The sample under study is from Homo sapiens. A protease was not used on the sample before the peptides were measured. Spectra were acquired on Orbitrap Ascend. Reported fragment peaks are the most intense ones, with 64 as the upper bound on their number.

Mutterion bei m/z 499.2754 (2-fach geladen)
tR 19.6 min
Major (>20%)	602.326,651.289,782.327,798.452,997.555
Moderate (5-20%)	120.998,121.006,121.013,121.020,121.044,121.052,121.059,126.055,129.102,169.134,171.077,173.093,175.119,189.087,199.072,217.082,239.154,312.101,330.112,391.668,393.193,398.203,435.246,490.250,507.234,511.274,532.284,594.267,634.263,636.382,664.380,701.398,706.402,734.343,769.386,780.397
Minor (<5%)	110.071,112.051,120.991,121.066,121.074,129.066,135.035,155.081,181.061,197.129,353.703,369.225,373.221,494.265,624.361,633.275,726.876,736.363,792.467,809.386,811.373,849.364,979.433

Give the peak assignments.
798.452 = y7+, 602.326 = y5+, 175.119 = y1+, 435.246 = y8++, 701.398 = y6+, 373.221 = y3+, 129.066 = b2+

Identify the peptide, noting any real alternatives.
GAAPVTQPTR
Posterior probability: 99%
Not ruled out: none
Looks chimeric with: ESMGSNSMR, 2+, precursor 499.71. Ions: 217.082 = b2+, 393.193 = y3+, 507.234 = y4+, 594.267 = y5+, 651.289 = y6+, 782.327 = y7+